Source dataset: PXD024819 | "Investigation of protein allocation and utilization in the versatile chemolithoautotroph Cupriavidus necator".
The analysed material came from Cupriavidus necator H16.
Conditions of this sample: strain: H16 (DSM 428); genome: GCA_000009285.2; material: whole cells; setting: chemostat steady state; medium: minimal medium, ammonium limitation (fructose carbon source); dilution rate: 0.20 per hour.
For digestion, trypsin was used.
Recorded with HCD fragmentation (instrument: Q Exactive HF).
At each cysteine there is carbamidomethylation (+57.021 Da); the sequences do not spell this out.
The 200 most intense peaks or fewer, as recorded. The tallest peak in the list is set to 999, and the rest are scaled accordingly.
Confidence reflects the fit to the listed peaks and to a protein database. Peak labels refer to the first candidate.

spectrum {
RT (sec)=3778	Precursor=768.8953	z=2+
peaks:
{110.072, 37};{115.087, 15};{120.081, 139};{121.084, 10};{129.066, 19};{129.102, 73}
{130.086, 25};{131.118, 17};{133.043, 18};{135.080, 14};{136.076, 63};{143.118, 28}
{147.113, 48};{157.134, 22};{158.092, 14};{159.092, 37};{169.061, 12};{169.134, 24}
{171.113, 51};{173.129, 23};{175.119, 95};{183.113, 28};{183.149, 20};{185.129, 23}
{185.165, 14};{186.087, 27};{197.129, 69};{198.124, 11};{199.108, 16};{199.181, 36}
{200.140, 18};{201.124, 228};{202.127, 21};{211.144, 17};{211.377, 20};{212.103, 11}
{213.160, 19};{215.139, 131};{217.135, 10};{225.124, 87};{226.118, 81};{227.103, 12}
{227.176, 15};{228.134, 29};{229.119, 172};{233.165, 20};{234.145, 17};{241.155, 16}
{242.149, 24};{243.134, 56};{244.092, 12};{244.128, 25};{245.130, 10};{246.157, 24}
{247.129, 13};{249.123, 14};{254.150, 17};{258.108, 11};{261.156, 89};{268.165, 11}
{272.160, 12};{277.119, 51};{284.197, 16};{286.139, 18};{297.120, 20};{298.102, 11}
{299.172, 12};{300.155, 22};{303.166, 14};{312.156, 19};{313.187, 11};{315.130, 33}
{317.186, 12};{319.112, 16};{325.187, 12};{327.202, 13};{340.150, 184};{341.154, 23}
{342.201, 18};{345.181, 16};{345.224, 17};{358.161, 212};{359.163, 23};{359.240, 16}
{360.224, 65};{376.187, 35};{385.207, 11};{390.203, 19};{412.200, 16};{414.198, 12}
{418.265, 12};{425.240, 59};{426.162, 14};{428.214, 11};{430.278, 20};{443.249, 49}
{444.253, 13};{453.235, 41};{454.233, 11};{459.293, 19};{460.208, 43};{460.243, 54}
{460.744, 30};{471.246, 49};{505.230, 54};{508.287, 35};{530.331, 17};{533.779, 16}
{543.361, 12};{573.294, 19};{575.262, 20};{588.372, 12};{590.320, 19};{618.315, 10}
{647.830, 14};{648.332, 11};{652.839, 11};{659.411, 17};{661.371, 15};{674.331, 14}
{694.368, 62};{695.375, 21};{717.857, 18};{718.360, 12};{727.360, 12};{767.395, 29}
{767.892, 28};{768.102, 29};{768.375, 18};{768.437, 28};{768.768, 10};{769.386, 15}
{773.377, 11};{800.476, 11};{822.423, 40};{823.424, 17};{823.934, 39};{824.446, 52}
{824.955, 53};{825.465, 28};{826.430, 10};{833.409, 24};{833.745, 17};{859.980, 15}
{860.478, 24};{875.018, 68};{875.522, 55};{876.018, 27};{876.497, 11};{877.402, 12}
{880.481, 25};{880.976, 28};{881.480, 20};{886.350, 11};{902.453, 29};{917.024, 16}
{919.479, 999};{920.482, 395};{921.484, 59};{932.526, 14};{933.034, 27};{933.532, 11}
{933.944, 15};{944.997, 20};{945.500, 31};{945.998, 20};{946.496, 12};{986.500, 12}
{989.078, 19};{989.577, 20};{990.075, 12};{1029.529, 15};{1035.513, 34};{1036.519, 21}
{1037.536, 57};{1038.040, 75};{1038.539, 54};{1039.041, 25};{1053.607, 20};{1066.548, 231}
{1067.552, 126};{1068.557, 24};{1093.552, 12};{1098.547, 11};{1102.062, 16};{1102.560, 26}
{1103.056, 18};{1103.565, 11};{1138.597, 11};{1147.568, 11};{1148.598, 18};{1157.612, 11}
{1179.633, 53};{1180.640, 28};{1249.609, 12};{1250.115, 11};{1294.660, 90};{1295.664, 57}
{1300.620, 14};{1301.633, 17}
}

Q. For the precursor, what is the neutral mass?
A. 1535.776 Da. Working: subtract the proton mass 1.00728 from the m/z, then multiply by 2.

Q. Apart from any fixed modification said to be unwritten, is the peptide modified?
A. No, nothing to report.

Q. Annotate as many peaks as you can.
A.
y1 +R: 175.119
y2 +A: 246.157
y3 +V: 345.224
y4 +Y: 508.287
y5 +W: 694.368
y6 +Q: 822.423
y7 +P: 919.479
y7++: 460.243
y8 +F: 1066.548
y8++: 533.779
y9 +L: 1179.633
y9++: 590.320
y10 +D: 1294.660
y10++: 647.830
b2 +EL: 243.134
b3 +D: 358.161
b4 +L: 471.246
b5 +F: 618.315
y1-NH3: 158.092
y7-NH3: 902.453
b2-H2O: 225.124
b3-H2O: 340.150
b4-H2O: 453.235
a2: 215.139
a4: 443.249
int(VA-CO): 143.118
int(VA): 171.113
int(PQ-CO): 198.124
int(LD-CO): 201.124
int(FP-CO): 217.135
int(PQ): 226.118
int(LD): 229.119
int(FP): 245.130
int(LDL): 342.201
int(DLF): 376.187
int(PQW): 412.200
int(PQWY): 575.262
int(PQWYV): 674.331
immonium F: 120.081
immonium Y: 136.076
immonium W: 159.092
immonium F 13C: 121.084
int(LD-CO) 13C: 202.127
b3-H2O 13C: 341.154
b3 13C: 359.163
a4 13C: 444.253
y7++ 13C: 460.744
y10++ 13C: 648.332
y5 13C: 695.375
y6 13C: 823.424
y7 13C: 920.482
y7 13C2: 921.484
y8 13C: 1067.552
y8 13C2: 1068.557
y9 13C: 1180.640
y10 13C: 1295.664

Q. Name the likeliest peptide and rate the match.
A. ELDLFPQWYVAR (0.99)